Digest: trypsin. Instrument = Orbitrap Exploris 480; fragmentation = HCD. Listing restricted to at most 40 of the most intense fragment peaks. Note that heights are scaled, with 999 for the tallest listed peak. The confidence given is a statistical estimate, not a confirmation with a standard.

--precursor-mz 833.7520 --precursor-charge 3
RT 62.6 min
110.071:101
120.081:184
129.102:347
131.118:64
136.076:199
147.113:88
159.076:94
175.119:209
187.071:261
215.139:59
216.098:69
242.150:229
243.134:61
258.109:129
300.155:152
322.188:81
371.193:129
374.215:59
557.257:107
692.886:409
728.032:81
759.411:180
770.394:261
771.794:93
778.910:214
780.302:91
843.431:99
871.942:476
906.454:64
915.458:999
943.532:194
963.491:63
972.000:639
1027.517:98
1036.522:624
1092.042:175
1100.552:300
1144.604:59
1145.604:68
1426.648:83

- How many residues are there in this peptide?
  Residues: 24.

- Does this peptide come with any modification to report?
  Negative.

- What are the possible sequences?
  GEIQELSGEGDGRLDAISNALQAR
Estimated confidence: 99%

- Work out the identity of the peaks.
  175.119: y1, 374.215: y3, 759.411: y7, 943.532: y9, 692.886: y13^2, 778.910: y15^2, 843.431: y16^2, 871.942: y17^2, 915.458: y18^2, 972.000: y19^2, 1036.522: y20^2, 1100.552: y21^2, 187.071: b2, 300.155: b3, 557.257: b5, 770.394: y15-NH3^2, 906.454: y18-H2O^2, 963.491: y19-NH3^2, 1027.517: y20-H2O^2, 1092.042: y21-NH3^2, 159.076: a2, 215.139: internal EI-CO, 242.150: internal IQ, 243.134: internal EI, 258.109: internal QE, 371.193: internal EIQ

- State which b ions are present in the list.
  b2, b3 and b5.

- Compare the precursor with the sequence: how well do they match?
  That is an error of -0.8 ppm, since the calculated m/z is 833.7526.